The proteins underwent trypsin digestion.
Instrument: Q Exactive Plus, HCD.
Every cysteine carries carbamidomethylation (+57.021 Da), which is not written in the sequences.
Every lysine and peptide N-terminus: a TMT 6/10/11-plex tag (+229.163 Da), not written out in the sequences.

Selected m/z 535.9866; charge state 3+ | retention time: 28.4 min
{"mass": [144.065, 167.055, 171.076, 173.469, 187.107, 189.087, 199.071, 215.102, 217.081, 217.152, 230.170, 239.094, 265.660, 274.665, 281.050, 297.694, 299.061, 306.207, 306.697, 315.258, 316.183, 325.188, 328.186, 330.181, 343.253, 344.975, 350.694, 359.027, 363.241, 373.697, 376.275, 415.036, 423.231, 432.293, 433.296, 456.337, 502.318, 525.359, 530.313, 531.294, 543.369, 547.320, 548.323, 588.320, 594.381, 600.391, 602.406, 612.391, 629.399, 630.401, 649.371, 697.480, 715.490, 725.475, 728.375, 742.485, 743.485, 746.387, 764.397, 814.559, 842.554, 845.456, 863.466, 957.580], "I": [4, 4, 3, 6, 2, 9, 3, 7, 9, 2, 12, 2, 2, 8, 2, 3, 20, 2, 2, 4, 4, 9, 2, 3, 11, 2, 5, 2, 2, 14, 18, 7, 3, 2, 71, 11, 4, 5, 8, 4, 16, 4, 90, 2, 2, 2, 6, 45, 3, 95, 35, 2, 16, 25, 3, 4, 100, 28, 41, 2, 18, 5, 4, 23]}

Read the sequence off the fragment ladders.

The precursor m/z of 535.9866 at charge 3+ translates to a neutral mass of 1604.938 Da.

y series | from C-terminus | start H2O + H+ (19.018):
y1 376.275: +357.257 = K(+229.16)
y2 433.296: +57.021 = G
y3 548.323: +115.027 = possibly D
y4 649.371: +101.048 = T
y5 764.397: +115.026 = D
y6 863.466: +99.069 = V
From the last y ion to the whole peptide (MH+): 742.48 = a stretch that the mass alone does not identify

b ions in order from the N-terminus, measured from a proton (1.007):
b1 343.253: +342.246 = L/I with the terminal +229.16
b2 456.337: +113.084 = L/I
b3 543.369: +87.032 = S
b4 630.401: +87.032 = S
b5 743.485: +113.084 = L/I
b6 842.554: +99.069 = V
b7 957.580: +115.026 = D

Partial sequence: LLSSLVDT[115.027]GK. L is written for L/I.

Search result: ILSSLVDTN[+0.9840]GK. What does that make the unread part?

Gap 115.027 -> N[+0.9840] (115.027)
Calculated mass 1604.939 Da; observed 1604.938 Da.

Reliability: 0.99
Peaks accounted for:
  743.485 b5+
  630.401 b4+
  548.323 y3+
  433.296 y2+
  612.391 b4-H2O+
  764.397 y5+
  649.371 y4+
  746.387 y5-H2O+
  725.475 b5-H2O+
  957.580 b7+
  842.554 b6+
  376.275 y1+
  715.490 a5+
  543.369 b3+
  373.697 y5-H2O++
  230.170 tag ion
  343.253 b1+
  456.337 b2+
  217.081 internal DT
  325.188 y4++
  189.087 internal DT-CO
  274.665 y3++
  530.313 parent-NH3+++
  215.102 internal VD
  602.406 a4+
  525.359 b3-H2O+
  845.456 y6-H2O+
  531.294 y3-NH3+
  863.466 y6+
  316.183 y4-H2O++
  315.258 a1+
  199.071 internal DT-H2O
  423.231 y6-H2O++
  814.559 a6+
  328.186 internal LVD
  187.107 internal VD-CO
  217.152 y2++